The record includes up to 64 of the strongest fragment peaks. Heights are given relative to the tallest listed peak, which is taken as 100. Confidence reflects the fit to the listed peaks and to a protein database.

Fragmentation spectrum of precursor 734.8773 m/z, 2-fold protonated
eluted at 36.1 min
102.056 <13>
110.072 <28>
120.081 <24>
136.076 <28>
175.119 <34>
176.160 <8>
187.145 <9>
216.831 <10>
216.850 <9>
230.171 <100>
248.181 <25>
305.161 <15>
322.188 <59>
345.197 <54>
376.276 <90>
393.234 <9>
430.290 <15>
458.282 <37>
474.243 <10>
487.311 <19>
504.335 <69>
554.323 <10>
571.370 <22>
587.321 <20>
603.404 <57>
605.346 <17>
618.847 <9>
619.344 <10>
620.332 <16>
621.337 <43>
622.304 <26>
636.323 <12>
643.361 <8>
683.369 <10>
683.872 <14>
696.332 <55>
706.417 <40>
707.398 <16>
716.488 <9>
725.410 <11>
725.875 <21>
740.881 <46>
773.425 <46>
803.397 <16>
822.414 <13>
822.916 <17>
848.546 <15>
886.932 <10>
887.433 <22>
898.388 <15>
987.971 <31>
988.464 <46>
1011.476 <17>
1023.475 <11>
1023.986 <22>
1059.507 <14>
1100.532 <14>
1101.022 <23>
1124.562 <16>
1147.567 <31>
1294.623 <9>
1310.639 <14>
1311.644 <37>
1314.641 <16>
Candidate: [TMT6plex]-DIISDTSGEFR (high, 99%)
Modifications: a TMT 6/10/11-plex tag on the N-terminus; Mass error: -0.5 ppm; Share of listed intensity explained: 36%; Bonds covered: 6 of 10; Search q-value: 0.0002
Interpreted peaks:
ion	m/z
E immonium	102.056
F immonium	120.081
y1+	175.119
cleaved tag	230.171
y2-NH3+	305.161
y2+	322.188
b1+	345.197
a2+	430.290
b2+	458.282
b3+	571.370
y6+	696.332
precursor-H2O++	725.875
b5+	773.425
y8+	898.388
y9+	1011.476
y10+	1124.562
b9+	1147.567

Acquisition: Sample source (organism): Rattus norvegicus. Protease used: trypsin. Instrument: Q Exactive HF; fragmentation: HCD.